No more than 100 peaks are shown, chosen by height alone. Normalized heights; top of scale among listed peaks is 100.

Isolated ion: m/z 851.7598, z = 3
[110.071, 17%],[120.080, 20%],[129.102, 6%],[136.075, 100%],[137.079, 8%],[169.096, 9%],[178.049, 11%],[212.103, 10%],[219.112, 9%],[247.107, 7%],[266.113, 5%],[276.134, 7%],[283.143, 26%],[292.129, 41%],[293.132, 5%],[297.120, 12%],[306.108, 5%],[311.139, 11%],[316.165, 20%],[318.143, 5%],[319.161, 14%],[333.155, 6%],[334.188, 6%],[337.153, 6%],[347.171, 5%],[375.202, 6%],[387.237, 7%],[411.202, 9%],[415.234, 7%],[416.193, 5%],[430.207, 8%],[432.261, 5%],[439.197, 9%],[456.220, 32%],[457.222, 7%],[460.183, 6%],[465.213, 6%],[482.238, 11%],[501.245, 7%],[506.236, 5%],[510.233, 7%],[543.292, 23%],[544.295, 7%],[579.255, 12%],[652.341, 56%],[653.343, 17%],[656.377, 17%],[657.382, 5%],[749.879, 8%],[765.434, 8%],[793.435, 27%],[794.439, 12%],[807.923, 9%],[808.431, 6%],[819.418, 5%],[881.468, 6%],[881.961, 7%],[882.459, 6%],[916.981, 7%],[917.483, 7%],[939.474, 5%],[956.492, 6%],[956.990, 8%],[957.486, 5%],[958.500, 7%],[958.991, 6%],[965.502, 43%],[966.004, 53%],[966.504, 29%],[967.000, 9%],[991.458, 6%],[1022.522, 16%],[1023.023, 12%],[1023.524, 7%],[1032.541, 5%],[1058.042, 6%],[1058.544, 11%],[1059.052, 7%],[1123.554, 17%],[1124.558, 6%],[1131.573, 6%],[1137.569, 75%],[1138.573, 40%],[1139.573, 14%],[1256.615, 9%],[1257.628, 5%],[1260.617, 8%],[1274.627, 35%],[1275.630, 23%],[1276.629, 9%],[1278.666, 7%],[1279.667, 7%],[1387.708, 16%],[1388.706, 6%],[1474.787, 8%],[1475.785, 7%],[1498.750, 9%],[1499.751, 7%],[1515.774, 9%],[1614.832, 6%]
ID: GAYFANPAFVQIHPTC(pam)IPVHGDK
Confidence: more likely than not
Neutral mass: 2552.258 Da
Identified fragments:
H immonium 110.071
F immonium 120.080
y1-H2O 129.102
Y immonium 136.075
Y immonium isotope 137.079
int PA 169.096
int NP 212.103
int FA 219.112
int YF-CO 283.143
b3 292.129
b3 isotope 293.132
int YF 311.139
int PAF 316.165
y3 319.161
int FAN 333.155
int PVH 334.188
int FVQ 375.202
a4 411.202
int PAFV 415.234
int FANP 430.207
b4 439.197
y4 456.220
y4 isotope 457.222
a5 482.238
int PVHGD 506.236
b5 510.233
int PAFVQ 543.292
int PAFVQ isotope 544.295
y6 652.341
y6 isotope 653.343
int PAFVQI 656.377
int PAFVQI isotope 657.382
y13-NH3^2+ 749.879
y14^2+ 807.923
y14^2+ isotope 808.431
y15^2+ 881.468
y16^2+ 916.981
y16^2+ isotope 917.483
y8 939.474
y17-H2O^2+ 956.492
y17-NH3^2+ 956.990
y17-NH3^2+ isotope 957.486
y17^2+ 965.502
y17^2+ isotope 966.004
y17^2+ 2nd isotope 966.504
y17^2+ 3rd isotope 967.000
y18^2+ 1022.522
y18^2+ isotope 1023.023
y18^2+ 2nd isotope 1023.524
y19^2+ 1058.042
y19^2+ isotope 1058.544
y19^2+ 2nd isotope 1059.052
y20^2+ 1131.573
y10 1137.569
y10 isotope 1138.573
y10 2nd isotope 1139.573
y11-H2O 1256.615
y11-H2O isotope 1257.628
y11 1274.627
y11 isotope 1275.630
y11 2nd isotope 1276.629
y12 1387.708
y12 isotope 1388.706
y13-NH3 1498.750
y13-NH3 isotope 1499.751
y13 1515.774

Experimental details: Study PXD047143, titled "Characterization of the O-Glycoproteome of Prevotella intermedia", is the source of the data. Organism(s): Prevotella intermedia ATCC 25611 = DSM 20706. Recorded for this sample: strain: ATCC 25611. Protease used: trypsin. Data were collected on Orbitrap Fusion Lumos.